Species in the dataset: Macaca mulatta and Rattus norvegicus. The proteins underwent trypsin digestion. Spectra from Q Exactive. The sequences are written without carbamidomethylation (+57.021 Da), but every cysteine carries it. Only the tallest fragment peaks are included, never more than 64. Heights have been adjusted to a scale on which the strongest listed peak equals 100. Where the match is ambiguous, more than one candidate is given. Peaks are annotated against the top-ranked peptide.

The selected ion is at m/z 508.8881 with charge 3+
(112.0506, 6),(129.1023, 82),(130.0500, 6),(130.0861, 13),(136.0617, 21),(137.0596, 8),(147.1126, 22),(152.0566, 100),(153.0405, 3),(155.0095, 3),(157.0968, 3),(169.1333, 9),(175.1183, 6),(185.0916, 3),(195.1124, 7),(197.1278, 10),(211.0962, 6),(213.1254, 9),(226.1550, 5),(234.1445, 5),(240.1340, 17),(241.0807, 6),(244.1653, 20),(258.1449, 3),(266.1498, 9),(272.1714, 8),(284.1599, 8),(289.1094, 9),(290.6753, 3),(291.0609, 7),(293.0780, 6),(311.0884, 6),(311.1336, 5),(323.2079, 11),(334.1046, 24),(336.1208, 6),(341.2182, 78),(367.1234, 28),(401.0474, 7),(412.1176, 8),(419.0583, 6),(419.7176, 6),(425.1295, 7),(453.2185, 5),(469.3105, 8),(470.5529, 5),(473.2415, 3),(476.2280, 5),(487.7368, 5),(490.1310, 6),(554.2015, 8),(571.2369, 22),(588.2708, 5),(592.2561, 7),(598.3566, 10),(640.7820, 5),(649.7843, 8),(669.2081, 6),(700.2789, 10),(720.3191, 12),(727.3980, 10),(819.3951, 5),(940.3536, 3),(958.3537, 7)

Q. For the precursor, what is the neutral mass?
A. 1523.642 Da, from (m/z − 1.00728) × 3.

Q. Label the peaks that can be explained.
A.
y_1-H2O 129.1023
y_1-NH3 130.0861
y_1 147.1126
b_3-H2O^2 185.0916
y_2-H2O 226.1550
b_2-H2O 240.1340
y_2 244.1653
b_2 258.1449
y_5-H2O^2 290.6753
y_3-H2O 323.2079
y_3 341.2182
y_7-H2O^2 419.7176
y_4 469.3105
prec-H3PO4^3 476.2280
b_5-H3PO4 571.2369
b_10-H3PO4^2 592.2561
y_5 598.3566
b_11-H3PO4^2 640.7820
y_11-H3PO4^2 649.7843
b_5 669.2081
b_6-H3PO4 700.2789
y_6 727.3980
b_8-H3PO4 958.3537

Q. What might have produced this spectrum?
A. KEES[Phospho]DEEEKPPK
Chance of being right: 0.99

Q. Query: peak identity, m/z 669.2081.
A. mz=669.2081; ion=b_5; description=the first 5 residues (KEESD), charge 1+

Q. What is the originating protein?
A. KIAA1671 (KIAA1671, A0A1D5RCE7, Macaca mulatta), residues 1708 to 1719; it is shared, with other genes numbering 1.